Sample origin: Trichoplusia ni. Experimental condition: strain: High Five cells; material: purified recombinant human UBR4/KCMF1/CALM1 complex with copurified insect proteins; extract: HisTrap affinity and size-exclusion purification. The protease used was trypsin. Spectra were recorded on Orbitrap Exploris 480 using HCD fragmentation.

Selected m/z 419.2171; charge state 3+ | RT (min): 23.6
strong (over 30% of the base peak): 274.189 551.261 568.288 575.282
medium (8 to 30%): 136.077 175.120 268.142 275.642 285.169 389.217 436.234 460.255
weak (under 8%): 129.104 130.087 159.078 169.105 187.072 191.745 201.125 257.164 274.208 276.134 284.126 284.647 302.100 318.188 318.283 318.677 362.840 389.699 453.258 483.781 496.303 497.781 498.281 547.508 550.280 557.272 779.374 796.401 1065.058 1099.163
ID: QRPADIDADVR (confidence 0.99)
Precursor mass error: -1.7 ppm | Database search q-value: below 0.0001 | From protein: Protein hu-li tai shao isoform X1 (LOC113496708, A0A7E5VTZ6) | Protein positions: 26-36
Assigned peaks:
mz,ion
159.078,AD-CO internal
175.120,y1
187.072,AD internal
257.164,y2-NH3
268.142,b2-NH3
274.189,y2
275.642,b5-H2O 2+
276.134,b5-NH3 2+
284.126,PAD internal
284.647,b5 2+
285.169,b2
302.100,DAD internal
389.217,y3
389.699,b7-H2O 2+
436.234,b4-NH3
453.258,b4
460.255,y4
550.280,b5-H2O
551.261,b5-NH3
557.272,y5-H2O
568.288,b5
575.282,y5
779.374,b7-NH3
796.401,b7